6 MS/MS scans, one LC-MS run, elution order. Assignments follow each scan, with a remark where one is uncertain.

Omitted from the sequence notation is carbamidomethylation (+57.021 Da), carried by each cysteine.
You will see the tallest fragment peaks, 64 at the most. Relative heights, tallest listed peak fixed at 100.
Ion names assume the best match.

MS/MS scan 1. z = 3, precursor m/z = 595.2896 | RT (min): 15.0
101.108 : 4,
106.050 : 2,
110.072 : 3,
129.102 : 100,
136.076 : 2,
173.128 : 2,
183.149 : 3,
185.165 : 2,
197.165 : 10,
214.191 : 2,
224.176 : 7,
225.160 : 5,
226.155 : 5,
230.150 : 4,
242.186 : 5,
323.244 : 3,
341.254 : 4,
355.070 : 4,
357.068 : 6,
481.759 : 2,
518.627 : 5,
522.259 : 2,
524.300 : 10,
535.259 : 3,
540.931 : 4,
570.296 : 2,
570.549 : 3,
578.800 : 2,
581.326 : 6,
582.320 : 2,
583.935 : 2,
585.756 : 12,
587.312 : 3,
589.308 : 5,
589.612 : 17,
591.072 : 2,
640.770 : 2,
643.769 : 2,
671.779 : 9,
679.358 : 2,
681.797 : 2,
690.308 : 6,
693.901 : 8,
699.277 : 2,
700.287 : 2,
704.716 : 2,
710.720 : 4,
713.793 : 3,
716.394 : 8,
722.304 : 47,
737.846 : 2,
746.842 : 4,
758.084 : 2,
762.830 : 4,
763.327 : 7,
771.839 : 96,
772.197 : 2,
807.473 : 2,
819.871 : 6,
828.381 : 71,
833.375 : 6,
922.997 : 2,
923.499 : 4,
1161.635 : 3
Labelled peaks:
585.756 y9²⁺
671.779 y11²⁺
722.304 y12²⁺
771.839 y13²⁺
828.381 y14²⁺
242.186 b2
341.254 b3
713.793 y12-NH3²⁺
762.830 y13-H2O²⁺
763.327 y13-NH3²⁺
819.871 y14-NH3²⁺
224.176 b2-H2O
225.160 b2-NH3
323.244 b3-H2O
101.108 a1
214.191 a2
589.612 precursor-NH3³⁺
136.076 Imm-Y
Proposed peptides:
1. KLVTGDRNNSSCRNY (high, 90%)

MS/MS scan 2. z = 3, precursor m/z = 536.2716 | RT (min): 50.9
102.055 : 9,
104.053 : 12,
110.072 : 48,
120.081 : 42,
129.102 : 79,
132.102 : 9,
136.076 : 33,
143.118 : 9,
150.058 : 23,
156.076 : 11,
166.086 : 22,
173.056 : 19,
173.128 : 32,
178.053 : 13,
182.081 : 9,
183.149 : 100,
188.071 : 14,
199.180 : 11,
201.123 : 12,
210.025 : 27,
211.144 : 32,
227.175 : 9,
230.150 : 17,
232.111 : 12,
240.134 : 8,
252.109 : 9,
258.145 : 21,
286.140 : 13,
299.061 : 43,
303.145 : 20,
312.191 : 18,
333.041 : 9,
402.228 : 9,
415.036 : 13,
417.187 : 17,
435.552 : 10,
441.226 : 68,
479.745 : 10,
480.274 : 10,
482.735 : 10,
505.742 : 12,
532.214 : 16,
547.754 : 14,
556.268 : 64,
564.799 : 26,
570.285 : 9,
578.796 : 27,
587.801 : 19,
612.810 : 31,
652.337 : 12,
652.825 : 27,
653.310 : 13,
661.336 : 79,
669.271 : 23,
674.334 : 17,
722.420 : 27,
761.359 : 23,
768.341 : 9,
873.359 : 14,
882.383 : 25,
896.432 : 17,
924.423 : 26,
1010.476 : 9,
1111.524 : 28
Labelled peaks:
166.086 y1
303.145 y2
417.187 y3
532.214 y4
669.271 y5
768.341 y6
882.383 y7
1010.476 y8
505.742 y8²⁺
1111.524 y9
556.268 y9²⁺
612.810 y10²⁺
661.336 y11²⁺
441.226 y11³⁺
173.056 b2
286.140 b3
652.825 b12²⁺
547.754 y9-NH3²⁺
652.337 y11-H2O²⁺
258.145 a3
312.191 PIT internal
110.072 Imm-H
120.081 Imm-F
Proposed peptides:
1. DGIPITKNVHDNHF (very high, 99%)

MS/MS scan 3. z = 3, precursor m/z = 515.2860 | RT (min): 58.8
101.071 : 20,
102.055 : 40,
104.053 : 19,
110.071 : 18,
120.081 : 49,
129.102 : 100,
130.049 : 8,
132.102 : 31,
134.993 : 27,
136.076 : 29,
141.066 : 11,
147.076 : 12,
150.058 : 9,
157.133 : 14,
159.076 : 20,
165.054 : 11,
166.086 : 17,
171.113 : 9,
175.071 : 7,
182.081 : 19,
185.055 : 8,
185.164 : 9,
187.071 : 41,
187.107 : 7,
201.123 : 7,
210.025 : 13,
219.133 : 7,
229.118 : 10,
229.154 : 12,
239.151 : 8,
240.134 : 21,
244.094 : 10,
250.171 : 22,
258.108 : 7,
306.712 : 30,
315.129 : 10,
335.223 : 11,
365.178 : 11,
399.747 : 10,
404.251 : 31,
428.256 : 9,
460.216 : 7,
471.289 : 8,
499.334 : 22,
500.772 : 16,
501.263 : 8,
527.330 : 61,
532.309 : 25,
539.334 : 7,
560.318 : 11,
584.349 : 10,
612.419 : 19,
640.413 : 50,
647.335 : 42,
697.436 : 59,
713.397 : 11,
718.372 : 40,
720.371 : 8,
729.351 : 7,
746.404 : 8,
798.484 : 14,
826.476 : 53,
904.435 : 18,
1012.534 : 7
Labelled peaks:
132.102 y1
219.133 y2
404.251 y4
532.309 y5
647.335 y6
718.372 y7
904.435 y9
428.256 b4
527.330 b5
640.413 b6
697.436 b7
826.476 b8
1012.534 b10
201.123 y2-H2O
157.133 a2
499.334 a5
612.419 a6
798.484 a8
258.108 GEA internal
315.129 ADQ internal
101.071 Imm-Q
102.055 Imm-E
Proposed peptides:
1. ALRSVLGEADQKGSL (very high, 99%)

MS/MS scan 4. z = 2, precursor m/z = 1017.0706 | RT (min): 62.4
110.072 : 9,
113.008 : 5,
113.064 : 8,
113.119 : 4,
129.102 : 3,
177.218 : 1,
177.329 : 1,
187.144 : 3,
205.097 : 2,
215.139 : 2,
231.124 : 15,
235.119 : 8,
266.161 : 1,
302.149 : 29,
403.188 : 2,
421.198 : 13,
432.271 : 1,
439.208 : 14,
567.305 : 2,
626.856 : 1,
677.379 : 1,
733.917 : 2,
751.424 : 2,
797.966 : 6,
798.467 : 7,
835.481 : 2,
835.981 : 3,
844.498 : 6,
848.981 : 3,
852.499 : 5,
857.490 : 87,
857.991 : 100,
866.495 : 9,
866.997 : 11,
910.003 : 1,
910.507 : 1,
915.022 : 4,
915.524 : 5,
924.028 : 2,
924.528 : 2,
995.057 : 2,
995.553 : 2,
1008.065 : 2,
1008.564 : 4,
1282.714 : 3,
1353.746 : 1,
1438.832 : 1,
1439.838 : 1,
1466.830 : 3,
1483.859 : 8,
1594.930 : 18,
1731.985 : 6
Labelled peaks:
205.097 y1
302.149 y2
439.208 y3
567.305 y4
751.424 y6
910.003 y16²⁺
215.139 b2
1282.714 b12
1353.746 b13
677.379 b13²⁺
1466.830 b14
733.917 b14²⁺
1594.930 b15
797.966 b15²⁺
1731.985 b16
866.495 b16²⁺
915.022 b17²⁺
421.198 y3-H2O
857.490 b16-H2O²⁺
187.144 a2
1438.832 a14
1008.065 precursor-H2O²⁺
235.119 HP internal
266.161 KH internal
110.072 Imm-H
798.467 b15²⁺ M+1
857.991 b16-H2O²⁺ M+1
866.997 b16²⁺ M+1
910.507 y16²⁺ M+1
915.524 b17²⁺ M+1
1008.564 precursor-H2O²⁺ M+1
1439.838 a14 M+1
Proposed peptides:
1. TINPAKRITASEALKHPW (low, 45%)
2. TINPSKRITAAEALKHPW (low, 40%)
More than one peptide fits the precursor and some of the fragments.

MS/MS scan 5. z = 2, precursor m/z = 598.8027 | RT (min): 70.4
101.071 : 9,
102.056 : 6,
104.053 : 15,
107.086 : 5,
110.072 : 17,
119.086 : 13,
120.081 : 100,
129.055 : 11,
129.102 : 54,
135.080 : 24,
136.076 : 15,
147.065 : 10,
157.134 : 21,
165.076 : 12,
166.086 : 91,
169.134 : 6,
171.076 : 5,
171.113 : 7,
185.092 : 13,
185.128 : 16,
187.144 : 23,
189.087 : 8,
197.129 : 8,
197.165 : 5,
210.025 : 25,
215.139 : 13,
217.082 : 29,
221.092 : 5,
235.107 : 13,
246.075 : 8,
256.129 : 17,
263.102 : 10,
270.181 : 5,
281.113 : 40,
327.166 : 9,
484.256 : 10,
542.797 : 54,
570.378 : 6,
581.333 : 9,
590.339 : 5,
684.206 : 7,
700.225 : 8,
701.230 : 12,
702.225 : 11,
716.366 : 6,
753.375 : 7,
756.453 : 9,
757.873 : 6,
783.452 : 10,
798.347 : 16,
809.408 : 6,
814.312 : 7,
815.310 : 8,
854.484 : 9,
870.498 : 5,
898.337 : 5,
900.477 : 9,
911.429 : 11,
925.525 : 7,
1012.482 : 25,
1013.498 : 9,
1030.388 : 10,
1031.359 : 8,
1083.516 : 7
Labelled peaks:
166.086 y1
798.347 y6
911.429 y7
1012.482 y8
1083.516 y9
185.128 b2
900.477 b8
1013.498 b9-H2O
157.134 a2
102.056 Imm-E
104.053 Imm-M
120.081 Imm-F
Proposed peptides:
1. LATIERSEMF (very high, 99%)

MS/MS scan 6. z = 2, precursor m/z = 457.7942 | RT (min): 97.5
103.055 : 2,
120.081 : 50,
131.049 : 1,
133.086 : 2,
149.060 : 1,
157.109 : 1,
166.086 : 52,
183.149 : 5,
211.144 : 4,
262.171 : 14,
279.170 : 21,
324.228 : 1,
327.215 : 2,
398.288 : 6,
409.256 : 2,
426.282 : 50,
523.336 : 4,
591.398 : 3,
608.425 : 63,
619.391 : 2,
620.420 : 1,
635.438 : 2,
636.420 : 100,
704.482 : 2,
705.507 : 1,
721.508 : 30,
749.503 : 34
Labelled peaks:
166.086 y1
279.170 y2
327.215 b3
426.282 b4
523.336 b5
262.171 b5²⁺
636.420 b6
749.503 b7
409.256 b4-NH3
619.391 b6-NH3
398.288 a4
608.425 a6
721.508 a7
183.149 PI-CO internal
211.144 PI internal
324.228 PIL internal
120.081 Imm-F
Proposed peptides:
1. RGLVPILF (very high, 99%)

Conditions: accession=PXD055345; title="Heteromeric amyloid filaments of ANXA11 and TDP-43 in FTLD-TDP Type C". The sample derives from Homo sapiens. The sample: material: prefrontal cortex, sarkosyl-insoluble filament extract; clinical group: FTLD-TDP type C; extract: sarkosyl-insoluble, chymotrypsin digest; fraction: 3. Protease: chymotrypsin. Acquisition details: instrument Q Exactive Plus, fragmentation HCD.